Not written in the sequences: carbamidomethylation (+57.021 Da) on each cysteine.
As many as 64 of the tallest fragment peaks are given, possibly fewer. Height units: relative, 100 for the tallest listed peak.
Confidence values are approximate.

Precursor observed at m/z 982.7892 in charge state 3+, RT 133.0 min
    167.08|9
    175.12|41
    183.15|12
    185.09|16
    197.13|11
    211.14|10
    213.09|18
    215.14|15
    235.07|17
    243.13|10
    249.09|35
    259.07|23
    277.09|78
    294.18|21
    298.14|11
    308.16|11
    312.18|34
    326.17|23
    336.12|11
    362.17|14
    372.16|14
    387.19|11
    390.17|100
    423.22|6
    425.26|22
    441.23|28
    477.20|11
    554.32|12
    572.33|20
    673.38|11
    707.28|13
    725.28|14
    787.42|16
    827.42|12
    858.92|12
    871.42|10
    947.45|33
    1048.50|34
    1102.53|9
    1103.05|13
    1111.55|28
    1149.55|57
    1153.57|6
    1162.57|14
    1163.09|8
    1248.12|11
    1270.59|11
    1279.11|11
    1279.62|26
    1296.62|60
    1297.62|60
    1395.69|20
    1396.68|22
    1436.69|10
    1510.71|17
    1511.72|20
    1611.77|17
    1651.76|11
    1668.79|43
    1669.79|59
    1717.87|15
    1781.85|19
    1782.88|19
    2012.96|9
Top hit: M(ox)EISM(ox)TPLTELGTDVFTTCNTFLHR (prob. 99%)
Modified residues: oxidation on M1 and oxidation on M5; Formula: C126H200N32O43S3; Precursor error: -5.1 ppm; Share of listed intensity explained: 86%; Backbone bonds with an ion: 19 of 24; Protein's organism: Ruegeria pomeroyi; Neutral mass: 2945.346 Da; Order not fixed by the main ion series: M1-E2, M5-T6, P7-E10
Identified fragments:
    167.08|9 unknown
    175.12|41 y1
    183.15|12 PL-CO internal
    185.09|16 unknown
    197.13|11 LT-H2O internal
    211.14|10 PL internal
    213.09|18 b2-CH4SO
    215.14|15 LT internal
    235.07|17 SM(ox) internal
    243.13|10 EI internal
    249.09|35 a2
    259.07|23 b2-H2O
    277.09|78 b2
    294.18|21 unknown
    298.14|11 unknown
    308.16|11 unknown
    312.18|34 y2
    326.17|23 b3-CH4SO
    336.12|11 SM(ox)T internal
    362.17|14 a3
    372.16|14 b3-H2O
    387.19|11 LGTD internal
    390.17|100 b3
    423.22|6 unknown
    425.26|22 y3
    441.23|28 PLTE internal
    477.20|11 b4
    554.32|12 y4-H2O
    572.33|20 y4
    673.38|11 y5
    707.28|13 b6-H2O
    725.28|14 b6
    787.42|16 y6
    827.42|12 unknown
    858.92|12 unknown
    871.42|10 b8-CH4SO
    947.45|33 y7
    1048.50|34 y8
    1102.53|9 unknown
    1103.05|13 y19-NH3^2
    1111.55|28 y19^2
    1149.55|57 y9
    1153.57|6 y20-NH3^2
    1162.57|14 unknown
    1163.09|8 unknown
    1248.12|11 unknown
    1270.59|11 y22-NH3^2
    1279.11|11 y22^2
    1279.62|26 y22^2 13C
    1296.62|60 y10
    1297.62|60 y10 13C
    1395.69|20 y11
    1396.68|22 y11 13C
    1436.69|10 unknown
    1510.71|17 y12
    1511.72|20 y12 13C
    1611.77|17 y13
    1651.76|11 y14-NH3
    1668.79|43 y14
    1669.79|59 y14 13C
    1717.87|15 unknown
    1781.85|19 y15
    1782.88|19 unknown
    2012.96|9 unknown

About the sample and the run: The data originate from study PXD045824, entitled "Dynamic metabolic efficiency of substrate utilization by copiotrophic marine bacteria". Species listed for the study: Alteromonas macleodii and Ruegeria pomeroyi DSS-3. The digesting enzyme was trypsin. Spectrometer: Orbitrap Fusion.